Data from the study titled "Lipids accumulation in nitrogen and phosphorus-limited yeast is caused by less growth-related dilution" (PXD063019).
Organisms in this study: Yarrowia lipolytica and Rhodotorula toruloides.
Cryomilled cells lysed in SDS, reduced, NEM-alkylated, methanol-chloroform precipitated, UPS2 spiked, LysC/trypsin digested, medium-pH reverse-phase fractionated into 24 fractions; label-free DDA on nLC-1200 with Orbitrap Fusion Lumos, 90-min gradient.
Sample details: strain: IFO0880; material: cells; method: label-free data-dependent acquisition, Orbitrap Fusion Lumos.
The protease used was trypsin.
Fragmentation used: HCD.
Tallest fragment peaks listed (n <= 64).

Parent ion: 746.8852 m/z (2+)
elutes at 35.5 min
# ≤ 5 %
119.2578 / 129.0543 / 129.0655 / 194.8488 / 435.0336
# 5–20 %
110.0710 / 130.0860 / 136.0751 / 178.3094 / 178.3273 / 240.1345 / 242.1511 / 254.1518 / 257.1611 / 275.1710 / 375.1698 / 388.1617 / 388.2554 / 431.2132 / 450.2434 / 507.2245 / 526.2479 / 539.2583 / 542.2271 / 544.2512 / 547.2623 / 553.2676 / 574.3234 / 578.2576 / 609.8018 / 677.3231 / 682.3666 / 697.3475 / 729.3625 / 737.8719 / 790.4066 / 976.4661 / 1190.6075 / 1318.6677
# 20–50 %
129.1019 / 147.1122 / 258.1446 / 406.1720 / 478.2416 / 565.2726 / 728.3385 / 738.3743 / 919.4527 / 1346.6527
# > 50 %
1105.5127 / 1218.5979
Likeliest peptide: VYREEIEGELQK
P(correct): 99%
Modified residues: none
Chemical formula: C65H105N17O23
Calculated mass: 1491.7569 Da
Error: -0.7 ppm
Explained intensity: 65%
Bond coverage: 8 of 11
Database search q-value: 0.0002
Organism: Rhodotorula toruloides
Measured neutral mass: 1491.756 Da
Residues the ladder does not order: Y2-E5
Fragment assignments: 147.11 -> y1 +K | 275.17 -> y2 +Q | 388.26 -> y3 +L | 574.32 -> y5 +GE | 697.35 -> y11²⁺ | 677.32 -> b5 | 790.41 -> b6 +I | 919.45 -> b7 +E | 976.47 -> b8 +G | 1105.51 -> b9 +E | 1218.60 -> b10 +L | 609.80 -> b10²⁺ | 1346.65 -> b11 +Q | 129.10 -> y1-H2O | 130.09 -> y1-NH3 | 257.16 -> y2-H2O | 258.14 -> y2-NH3 | 544.25 -> b9-H2O²⁺ | 1190.61 -> a10 | 1318.67 -> a11 | 737.87 -> precursor-H2O²⁺ | 738.37 -> precursor-NH3²⁺ | 242.15 -> internal-LQ | 578.26 -> internal-YREE | 136.08 -> immonium Y